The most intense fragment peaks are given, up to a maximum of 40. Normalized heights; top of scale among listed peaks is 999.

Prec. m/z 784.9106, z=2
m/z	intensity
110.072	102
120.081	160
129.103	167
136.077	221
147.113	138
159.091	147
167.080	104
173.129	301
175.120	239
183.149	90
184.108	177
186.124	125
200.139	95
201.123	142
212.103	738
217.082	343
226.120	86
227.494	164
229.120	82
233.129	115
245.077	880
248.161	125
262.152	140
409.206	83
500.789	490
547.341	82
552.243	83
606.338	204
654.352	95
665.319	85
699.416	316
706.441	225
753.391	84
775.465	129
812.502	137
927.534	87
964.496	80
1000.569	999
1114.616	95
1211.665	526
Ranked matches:
* DEIPNPQDLTVVTK	secure
Modified residues: none
Chemical formula: C68H113N17O25
Theoretical neutral mass: 1567.8094 Da
Matched intensity: 68%
Bond coverage: 8 of 13
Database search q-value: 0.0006
Observed mass: 1567.807 Da
What each peak is: 147.113 y1, 248.161 y2, 547.341 y5, 775.465 y7, 1000.569 y9, 500.789 y9^2+, 1114.616 y10, 1211.665 y11, 606.338 y11^2+, 245.077 b2, 129.103 y1-H2O, 217.082 a2, 173.129 internal-TV-CO, 184.108 internal-PN-CO, 201.123 internal-TV, 212.103 internal-PN, 226.120 internal-PQ, 229.120 internal-DL, 552.243 internal-PNPQD, 654.352 internal-PQDLTV

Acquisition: Protease for the digest: trypsin. Setup: Q Exactive HF, HCD.